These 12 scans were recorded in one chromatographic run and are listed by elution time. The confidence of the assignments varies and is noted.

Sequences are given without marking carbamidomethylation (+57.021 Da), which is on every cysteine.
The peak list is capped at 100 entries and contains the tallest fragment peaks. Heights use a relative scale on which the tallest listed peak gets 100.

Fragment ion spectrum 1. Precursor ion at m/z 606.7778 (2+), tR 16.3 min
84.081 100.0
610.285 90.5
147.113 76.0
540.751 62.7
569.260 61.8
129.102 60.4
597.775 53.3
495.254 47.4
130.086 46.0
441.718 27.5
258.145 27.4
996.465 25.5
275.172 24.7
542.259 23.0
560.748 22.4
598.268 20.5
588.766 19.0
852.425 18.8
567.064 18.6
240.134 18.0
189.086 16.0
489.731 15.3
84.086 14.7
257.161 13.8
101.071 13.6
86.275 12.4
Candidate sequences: {"ESGSK(+114.04)DGYQK": 0.99}
Fragment annotation:
84.081,immonium K-NH3
101.071,immonium Q
129.102,y1-H2O
130.086,y1-NH3
147.113,y1
189.086,a2
257.161,y2-H2O
258.145,y2-NH3
275.172,y2
489.731,y8-H2O²⁺
495.254,y4
542.259,y9²⁺
597.775,precursor-H2O²⁺
598.268,precursor-NH3²⁺
610.285,y5
852.425,y6
996.465,y8

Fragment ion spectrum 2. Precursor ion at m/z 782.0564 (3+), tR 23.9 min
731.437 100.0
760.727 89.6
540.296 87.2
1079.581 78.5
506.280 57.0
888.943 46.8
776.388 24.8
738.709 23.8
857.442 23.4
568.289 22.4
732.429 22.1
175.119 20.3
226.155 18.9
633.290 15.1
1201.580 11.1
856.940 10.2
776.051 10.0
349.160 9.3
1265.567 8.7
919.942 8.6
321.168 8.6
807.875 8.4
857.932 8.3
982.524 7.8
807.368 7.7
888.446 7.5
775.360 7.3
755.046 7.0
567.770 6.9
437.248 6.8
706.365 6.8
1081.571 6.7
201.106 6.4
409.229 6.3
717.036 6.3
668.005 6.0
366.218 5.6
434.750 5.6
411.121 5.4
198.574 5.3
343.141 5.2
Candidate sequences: {"MPGGPKPGGGPGM(+15.99)GAPGGHPKPPHR": 0.90}
Fragment annotation:
175.119,y1
201.106,a2
226.155,PK internal
343.141,b4
349.160,PGGH internal
366.218,y6²⁺
409.229,y3
434.750,y7²⁺
437.248,PGGPK internal
506.280,y4
540.296,y10²⁺
568.289,b6
633.290,b15²⁺
731.437,y6
760.727,precursor-CH4SO³⁺
776.051,precursor-H2O³⁺
776.388,precursor-NH3³⁺
807.368,b19²⁺
807.875,b19²⁺ 13C
856.940,y19-CH4SO²⁺
888.943,y19²⁺
919.942,b21²⁺
982.524,y9
1079.581,y10
1201.580,b15-CH4SO
1265.567,b15

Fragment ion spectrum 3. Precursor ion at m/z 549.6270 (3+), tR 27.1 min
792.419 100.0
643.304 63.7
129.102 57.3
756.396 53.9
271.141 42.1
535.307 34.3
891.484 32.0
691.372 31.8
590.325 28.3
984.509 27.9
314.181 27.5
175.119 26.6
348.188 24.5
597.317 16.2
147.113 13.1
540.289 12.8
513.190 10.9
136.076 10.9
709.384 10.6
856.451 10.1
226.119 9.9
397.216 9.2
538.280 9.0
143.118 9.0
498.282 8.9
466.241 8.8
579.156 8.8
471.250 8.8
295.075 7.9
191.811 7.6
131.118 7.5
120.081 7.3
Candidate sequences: {"NDKGDIIVTTK(+114.04)SGGK": 0.99}
Fragment annotation:
129.102,y1-H2O
147.113,y1
348.188,y4
513.190,b5-NH3
590.325,y5
643.304,b6
691.372,y6
756.396,b7
792.419,y7
891.484,y8

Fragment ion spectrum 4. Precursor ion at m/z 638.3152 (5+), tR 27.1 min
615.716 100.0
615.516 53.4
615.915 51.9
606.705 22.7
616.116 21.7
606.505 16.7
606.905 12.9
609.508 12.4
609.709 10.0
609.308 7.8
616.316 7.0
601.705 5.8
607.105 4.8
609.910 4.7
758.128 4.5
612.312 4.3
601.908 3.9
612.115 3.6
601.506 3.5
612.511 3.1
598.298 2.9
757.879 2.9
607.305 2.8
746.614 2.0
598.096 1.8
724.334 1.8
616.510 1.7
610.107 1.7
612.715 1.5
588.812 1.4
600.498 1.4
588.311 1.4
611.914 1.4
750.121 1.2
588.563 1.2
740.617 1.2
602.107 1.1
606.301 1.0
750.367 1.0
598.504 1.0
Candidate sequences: not identified

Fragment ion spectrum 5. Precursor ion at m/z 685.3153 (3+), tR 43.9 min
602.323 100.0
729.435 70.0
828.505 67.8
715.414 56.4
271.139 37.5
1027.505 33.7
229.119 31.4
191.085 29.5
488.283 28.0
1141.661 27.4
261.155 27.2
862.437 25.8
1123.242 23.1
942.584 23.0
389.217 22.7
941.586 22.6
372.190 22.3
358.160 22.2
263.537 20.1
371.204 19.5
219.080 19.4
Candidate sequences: {"MSMK(+114.04)EVDEQM(+15.99)LNVQNK": 0.80, "MSM(+15.99)K(+114.04)EVDEQMLNVQNK": 0.05}
The peaks do not settle the modification site.
Fragment annotation, taking the likeliest candidate:
191.085,a2
219.080,b2
229.119,EV internal
261.155,y2
371.204,y3-H2O
372.190,y3-NH3
389.217,y3
488.283,y4
602.323,y5
715.414,y6
862.437,y7

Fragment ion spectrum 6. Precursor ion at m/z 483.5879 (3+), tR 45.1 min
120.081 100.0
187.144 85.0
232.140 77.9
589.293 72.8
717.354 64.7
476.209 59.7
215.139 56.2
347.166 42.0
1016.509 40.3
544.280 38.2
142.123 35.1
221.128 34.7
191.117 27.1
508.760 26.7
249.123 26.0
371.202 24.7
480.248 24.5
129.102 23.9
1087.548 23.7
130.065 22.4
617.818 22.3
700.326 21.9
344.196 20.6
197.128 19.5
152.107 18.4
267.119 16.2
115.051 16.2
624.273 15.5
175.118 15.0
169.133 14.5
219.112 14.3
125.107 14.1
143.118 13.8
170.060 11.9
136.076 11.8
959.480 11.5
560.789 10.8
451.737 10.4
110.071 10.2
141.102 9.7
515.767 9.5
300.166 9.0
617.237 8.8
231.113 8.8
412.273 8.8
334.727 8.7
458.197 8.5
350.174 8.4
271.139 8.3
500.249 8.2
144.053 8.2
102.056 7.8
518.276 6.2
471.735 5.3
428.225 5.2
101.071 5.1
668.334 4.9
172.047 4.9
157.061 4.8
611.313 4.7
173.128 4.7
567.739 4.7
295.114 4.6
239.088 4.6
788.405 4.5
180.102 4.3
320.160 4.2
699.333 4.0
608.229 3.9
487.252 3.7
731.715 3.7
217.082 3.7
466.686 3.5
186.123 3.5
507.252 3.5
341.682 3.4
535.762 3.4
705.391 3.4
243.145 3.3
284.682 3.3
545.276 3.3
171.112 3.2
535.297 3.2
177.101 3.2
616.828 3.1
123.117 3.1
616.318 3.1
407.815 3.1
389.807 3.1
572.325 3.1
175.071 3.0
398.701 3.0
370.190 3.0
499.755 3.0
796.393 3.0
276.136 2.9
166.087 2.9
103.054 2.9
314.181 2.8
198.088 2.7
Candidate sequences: not identified

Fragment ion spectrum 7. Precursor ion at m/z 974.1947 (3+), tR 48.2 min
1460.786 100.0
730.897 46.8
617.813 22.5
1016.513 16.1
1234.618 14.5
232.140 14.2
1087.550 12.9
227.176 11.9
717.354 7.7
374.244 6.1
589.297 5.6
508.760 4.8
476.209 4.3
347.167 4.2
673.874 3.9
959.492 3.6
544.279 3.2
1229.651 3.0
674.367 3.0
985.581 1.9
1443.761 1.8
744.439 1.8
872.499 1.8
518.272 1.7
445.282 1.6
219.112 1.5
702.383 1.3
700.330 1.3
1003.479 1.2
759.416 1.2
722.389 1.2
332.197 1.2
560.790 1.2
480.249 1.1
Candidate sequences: none found

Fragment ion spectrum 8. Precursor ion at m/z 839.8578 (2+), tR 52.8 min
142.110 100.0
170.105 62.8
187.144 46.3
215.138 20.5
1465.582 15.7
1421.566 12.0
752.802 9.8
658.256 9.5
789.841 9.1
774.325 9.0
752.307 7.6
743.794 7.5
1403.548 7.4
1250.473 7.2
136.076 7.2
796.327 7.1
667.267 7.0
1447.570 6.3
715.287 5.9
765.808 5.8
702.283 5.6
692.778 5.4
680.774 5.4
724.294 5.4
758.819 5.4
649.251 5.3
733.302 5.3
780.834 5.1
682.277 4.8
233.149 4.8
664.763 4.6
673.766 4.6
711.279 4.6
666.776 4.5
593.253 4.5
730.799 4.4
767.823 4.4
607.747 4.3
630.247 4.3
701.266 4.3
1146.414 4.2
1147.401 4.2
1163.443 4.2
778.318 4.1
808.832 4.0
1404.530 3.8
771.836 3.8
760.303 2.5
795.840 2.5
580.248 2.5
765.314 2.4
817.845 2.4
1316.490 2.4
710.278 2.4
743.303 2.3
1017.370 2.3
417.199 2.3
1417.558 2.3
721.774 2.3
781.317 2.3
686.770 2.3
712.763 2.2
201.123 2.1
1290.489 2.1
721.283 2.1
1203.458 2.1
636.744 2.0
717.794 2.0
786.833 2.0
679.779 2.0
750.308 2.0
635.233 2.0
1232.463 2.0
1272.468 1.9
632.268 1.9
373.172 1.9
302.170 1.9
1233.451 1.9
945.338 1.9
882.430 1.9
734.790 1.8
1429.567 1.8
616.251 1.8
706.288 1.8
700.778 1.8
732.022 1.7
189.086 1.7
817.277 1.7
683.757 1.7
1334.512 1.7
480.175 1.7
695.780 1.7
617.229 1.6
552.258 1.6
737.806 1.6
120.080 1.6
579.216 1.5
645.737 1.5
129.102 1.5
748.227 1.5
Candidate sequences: no peptide assigned

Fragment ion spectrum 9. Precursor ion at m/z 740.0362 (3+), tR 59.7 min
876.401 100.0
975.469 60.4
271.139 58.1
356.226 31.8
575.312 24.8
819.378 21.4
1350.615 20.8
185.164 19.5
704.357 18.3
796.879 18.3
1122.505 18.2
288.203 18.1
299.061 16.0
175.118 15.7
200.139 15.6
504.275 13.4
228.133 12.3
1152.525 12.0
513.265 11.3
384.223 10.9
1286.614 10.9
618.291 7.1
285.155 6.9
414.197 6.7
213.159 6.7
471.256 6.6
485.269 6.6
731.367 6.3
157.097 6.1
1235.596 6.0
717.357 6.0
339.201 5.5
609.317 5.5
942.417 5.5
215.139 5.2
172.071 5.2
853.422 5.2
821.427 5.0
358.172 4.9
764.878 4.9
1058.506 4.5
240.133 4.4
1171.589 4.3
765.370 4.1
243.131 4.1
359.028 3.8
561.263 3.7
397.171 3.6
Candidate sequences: {"VGNIEIK(+114.04)DLM(+15.99)VGDEASELR": 0.99}
Fragment annotation:
157.097,b2
172.071,GN internal
175.118,y1
200.139,NI-CO internal
215.139,IE-CO internal
228.133,NI internal
243.131,IE internal
271.139,b3
285.155,GNI internal
288.203,y2
356.226,a4
358.172,K(+114.04)D internal
384.223,b4
414.197,GNIE internal
471.256,IK(+114.04)D internal
485.269,a5
504.275,y4
513.265,b5
575.312,y5
609.317,b6-NH3
618.291,K(+114.04)DLM(+15.99) internal
704.357,y6
764.878,y13-CH4SO²⁺
796.879,y13²⁺
819.378,y7
821.427,y14-CH4SO²⁺
853.422,y14²⁺
876.401,y8
975.469,y9
1058.506,y10-CH4SO
1122.505,y10
1171.589,y11-CH4SO
1235.596,y11
1286.614,y12-CH4SO
1350.615,y12

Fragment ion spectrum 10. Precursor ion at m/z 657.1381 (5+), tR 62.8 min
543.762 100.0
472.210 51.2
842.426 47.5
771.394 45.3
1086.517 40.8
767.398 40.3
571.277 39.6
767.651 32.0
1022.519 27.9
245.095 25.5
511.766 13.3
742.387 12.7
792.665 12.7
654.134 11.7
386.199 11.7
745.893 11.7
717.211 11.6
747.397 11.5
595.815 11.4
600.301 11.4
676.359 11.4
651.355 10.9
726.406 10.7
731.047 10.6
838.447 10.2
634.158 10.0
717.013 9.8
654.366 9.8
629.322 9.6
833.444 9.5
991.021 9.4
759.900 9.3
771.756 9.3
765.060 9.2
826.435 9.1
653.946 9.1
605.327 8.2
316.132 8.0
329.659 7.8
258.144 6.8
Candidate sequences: {"NTSSNRPLSPHLTIYKWSLPM(+15.99)ALSVCHR": 0.90}
Fragment annotation:
245.095,PM(+15.99) internal
316.132,PM(+15.99)A internal
329.659,y5²⁺
386.199,y6²⁺
472.210,y3
511.766,y9-CH4SO²⁺
543.762,y9²⁺
571.277,y4
600.301,y10²⁺
759.900,b14²⁺
765.060,b20³⁺
771.394,y6
842.426,y7
1022.519,y9-CH4SO
1086.517,y9

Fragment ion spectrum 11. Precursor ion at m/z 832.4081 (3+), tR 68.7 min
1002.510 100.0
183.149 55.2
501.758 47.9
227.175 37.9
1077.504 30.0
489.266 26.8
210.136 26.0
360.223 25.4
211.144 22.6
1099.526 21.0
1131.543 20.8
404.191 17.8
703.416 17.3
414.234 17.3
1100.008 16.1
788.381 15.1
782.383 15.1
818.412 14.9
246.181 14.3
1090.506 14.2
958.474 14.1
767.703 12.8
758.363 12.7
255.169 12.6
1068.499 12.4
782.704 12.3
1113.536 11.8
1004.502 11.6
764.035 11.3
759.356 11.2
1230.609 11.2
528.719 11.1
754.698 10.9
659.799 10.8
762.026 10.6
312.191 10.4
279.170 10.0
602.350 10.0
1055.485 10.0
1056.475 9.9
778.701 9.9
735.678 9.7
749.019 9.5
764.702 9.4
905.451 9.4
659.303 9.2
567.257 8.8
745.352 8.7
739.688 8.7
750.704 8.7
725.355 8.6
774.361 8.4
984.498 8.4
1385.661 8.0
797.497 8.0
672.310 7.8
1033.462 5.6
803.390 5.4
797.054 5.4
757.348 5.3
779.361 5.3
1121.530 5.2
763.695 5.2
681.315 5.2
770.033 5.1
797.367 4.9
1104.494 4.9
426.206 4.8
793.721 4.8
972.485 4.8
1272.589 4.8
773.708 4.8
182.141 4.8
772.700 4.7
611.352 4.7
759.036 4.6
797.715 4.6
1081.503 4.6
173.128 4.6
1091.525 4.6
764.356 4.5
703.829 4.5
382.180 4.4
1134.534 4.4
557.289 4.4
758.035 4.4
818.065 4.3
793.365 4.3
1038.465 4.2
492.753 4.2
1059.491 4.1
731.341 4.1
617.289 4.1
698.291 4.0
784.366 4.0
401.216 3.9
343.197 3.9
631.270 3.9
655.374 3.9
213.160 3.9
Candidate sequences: unknown

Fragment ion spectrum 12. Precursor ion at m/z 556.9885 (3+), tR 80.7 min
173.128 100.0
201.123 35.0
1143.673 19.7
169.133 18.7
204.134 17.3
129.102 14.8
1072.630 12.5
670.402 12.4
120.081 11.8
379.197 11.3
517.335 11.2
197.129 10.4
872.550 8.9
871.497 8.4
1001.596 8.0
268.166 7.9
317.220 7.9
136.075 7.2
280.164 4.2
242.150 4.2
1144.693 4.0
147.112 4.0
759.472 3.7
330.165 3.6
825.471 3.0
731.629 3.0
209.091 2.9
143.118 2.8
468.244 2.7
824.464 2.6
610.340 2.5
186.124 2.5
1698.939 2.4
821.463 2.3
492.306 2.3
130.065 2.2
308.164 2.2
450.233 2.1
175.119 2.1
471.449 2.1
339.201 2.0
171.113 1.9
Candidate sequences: unassigned

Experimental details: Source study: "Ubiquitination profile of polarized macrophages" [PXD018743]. The material is from Mus musculus. Peptides were generated by digestion with trypsin. Recorded with HCD fragmentation (instrument: Q Exactive).